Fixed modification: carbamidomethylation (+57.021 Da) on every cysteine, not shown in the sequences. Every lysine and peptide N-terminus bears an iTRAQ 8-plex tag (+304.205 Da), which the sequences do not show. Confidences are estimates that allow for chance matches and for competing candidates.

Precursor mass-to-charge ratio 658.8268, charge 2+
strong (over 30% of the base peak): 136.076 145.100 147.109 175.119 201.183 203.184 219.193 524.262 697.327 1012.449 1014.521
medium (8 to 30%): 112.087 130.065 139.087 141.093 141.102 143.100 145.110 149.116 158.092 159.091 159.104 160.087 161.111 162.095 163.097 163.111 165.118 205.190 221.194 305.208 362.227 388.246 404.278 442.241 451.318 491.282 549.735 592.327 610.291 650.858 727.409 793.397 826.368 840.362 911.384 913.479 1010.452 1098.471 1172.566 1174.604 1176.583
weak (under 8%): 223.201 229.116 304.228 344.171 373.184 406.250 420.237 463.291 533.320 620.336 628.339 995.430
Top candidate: WESGYNTR
Posterior probability: 98%
Modified residues: only the fixed ones
Molecular formula: C51[13C]7H85N16[15N]O18
Matched intensity: 21%
Protein: Lysozyme C (LYZ, P61626)
Position in protein: 52-59
Species: Homo sapiens
Order taken from the database: G4-T7
Fragment ions:
- imm(R-NH3), 112.087
- imm(Y), 136.076
- y1-NH3, 158.092
- imm(W), 159.091
- y1, 175.119
- y3-NH3, 373.184
- a1, 463.291
- y5, 610.291
- b2, 620.336
- y6, 697.327
- y7, 826.368

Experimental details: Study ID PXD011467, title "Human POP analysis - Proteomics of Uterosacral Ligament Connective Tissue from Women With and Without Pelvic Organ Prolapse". Taxon: Homo sapiens. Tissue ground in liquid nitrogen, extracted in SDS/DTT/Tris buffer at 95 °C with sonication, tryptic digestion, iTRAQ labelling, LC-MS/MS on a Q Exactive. Recorded for this sample: material: uterosacral ligament connective tissue. Digestion enzyme: trypsin. Instrument: Q Exactive.